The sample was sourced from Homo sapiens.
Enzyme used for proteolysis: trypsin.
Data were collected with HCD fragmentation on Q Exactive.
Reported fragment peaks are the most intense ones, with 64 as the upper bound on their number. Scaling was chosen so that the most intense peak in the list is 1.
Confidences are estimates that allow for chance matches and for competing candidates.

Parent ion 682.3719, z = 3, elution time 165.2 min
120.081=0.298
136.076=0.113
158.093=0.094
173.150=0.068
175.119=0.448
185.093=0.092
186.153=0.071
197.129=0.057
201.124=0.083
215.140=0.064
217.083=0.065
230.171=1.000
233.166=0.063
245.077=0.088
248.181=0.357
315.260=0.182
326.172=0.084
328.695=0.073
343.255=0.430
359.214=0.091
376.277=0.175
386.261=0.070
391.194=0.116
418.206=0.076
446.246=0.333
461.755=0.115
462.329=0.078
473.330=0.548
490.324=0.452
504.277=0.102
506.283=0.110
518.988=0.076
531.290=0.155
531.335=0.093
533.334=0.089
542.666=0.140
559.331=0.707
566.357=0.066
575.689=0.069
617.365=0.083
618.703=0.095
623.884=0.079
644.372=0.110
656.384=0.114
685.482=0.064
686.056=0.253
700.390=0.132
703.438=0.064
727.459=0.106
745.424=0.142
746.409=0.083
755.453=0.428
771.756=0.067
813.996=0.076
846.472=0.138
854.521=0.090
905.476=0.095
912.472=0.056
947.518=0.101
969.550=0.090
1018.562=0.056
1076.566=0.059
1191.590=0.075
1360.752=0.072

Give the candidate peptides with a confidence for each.
(+229.16)-SELPVVDETTTLLNER - 99%

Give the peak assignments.
158.093: y1-NH3, 175.119: y1, 230.171: whole tag, 418.206: y3, 446.246: b2, 531.290: y4, 531.335: a3, 559.331: b3, 644.372: y5, 656.384: b4, 727.459: a5, 745.424: y6, 755.453: b5, 846.472: y7, 854.521: b6, 947.518: y8, 969.550: b7, 1076.566: y9, 1191.590: y10

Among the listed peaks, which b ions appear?
b2, b3, b4, b5, b6 and b7.